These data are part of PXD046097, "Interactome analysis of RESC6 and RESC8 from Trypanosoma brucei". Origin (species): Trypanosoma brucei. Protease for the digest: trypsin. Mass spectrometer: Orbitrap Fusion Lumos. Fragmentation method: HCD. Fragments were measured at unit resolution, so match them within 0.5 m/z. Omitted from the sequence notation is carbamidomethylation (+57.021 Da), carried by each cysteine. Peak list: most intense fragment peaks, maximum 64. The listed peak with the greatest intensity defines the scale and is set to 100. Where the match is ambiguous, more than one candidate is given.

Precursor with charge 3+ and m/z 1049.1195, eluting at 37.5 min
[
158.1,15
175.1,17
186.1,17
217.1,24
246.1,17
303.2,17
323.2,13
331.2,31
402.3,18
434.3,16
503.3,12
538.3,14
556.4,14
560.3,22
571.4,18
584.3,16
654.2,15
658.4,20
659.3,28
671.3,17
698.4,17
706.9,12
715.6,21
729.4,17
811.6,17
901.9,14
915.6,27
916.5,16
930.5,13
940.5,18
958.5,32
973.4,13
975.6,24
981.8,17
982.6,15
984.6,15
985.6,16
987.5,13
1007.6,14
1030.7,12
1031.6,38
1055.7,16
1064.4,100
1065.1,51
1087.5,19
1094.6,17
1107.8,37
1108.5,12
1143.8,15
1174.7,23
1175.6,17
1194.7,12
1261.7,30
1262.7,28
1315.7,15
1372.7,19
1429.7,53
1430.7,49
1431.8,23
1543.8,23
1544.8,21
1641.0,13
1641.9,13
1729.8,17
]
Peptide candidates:
  SENANGDATASPGATAGEN[+0.9840]PASSGDWASHMQR (50%)
  SENAN[+0.9840]GDATASPGATAGENPASSGDWASHMQR (20%)
  SENANGDATASPGATAGENPASSGDWASHMQR isolated at M+1 (15%)
Measured neutral mass: 3144.337 Da
What each peak is (first sequence): y1 (175.1) | b2 (217.1) | y2 (303.2) | b3 (331.2) | b4 (402.3) | y3 (434.3) | b6-NH3 (556.4) | y4 (571.4) | y5 (658.4) | b7-NH3 (671.3) | y13^2+ (715.6) | y6 (729.4) | y7 (915.6) | y7 13C (916.5) | y19^2+ (987.5) | y21-H2O^2+ (1055.7) | y21^2+ (1064.4) | y9 (1087.5) | y22^2+ (1107.8) | y23^2+ (1143.8) | y10 (1174.7) | y10 13C (1175.6) | y11 (1261.7) | y11 13C (1262.7) | y27^2+ or y12-NH3 (1315.7) | y28^2+ (1372.7) | y13 (1429.7) | y13 13C (1430.7) | y14 (1544.8)